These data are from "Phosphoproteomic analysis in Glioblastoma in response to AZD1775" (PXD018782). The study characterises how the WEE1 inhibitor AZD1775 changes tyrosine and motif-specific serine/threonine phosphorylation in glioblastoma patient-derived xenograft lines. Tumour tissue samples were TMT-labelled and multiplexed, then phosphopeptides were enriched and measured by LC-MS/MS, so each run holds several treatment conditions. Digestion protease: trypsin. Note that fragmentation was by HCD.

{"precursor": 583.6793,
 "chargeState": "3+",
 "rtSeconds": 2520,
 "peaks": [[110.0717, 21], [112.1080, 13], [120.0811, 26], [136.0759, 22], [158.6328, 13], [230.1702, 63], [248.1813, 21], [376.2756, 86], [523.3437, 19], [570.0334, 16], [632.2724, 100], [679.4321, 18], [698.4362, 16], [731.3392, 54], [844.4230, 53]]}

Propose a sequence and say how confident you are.
(+229.16)-DGDDVIIIGVFK(+229.16)
Estimated confidence: high

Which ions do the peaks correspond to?
632.27 [b4], 376.28 [y1], 230.17 [intact tag], 731.34 [b5], 844.42 [b6], 120.08 [F immonium], 523.34 [y2], 679.43 [y4]

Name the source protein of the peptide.
Protein disulfide-isomerase A4 (PDIA4, P13667), residues 302 to 313.